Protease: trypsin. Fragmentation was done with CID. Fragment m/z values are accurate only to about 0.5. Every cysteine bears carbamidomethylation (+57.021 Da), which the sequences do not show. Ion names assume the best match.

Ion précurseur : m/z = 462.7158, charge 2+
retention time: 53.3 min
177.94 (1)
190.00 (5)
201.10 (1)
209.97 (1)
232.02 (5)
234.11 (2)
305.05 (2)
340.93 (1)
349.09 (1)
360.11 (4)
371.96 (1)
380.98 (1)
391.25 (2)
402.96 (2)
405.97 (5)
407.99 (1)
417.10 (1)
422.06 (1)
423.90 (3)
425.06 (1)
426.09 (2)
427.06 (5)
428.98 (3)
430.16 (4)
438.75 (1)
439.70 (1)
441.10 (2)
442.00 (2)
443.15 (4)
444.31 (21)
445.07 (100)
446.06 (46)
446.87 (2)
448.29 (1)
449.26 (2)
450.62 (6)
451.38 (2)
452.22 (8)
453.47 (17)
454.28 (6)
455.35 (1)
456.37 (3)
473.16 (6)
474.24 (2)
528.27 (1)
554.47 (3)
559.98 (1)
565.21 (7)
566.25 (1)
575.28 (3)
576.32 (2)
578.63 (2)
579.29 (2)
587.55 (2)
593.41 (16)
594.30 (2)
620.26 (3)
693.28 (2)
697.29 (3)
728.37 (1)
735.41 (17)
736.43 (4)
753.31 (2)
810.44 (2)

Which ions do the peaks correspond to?
y2 +GR (232.02) | y3 +Q (360.11) | y4 +L (473.16) | y5 +F (620.26) | y6 +D (735.41) | b1 +(ac)-M(ox) (190.00) | b3 +DF (452.22) | b4 +L (565.21) | prec-H2O++ (453.47) | y4 isotope (474.24) | b4 isotope (566.25) | y6 isotope (736.43)

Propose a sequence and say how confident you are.
(ac)-M(ox)DFLQGR, probability 0.99

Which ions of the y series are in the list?
y2, y3, y4, y5 and y6.

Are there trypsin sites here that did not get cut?
Zero.

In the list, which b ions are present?
b1, b3 and b4.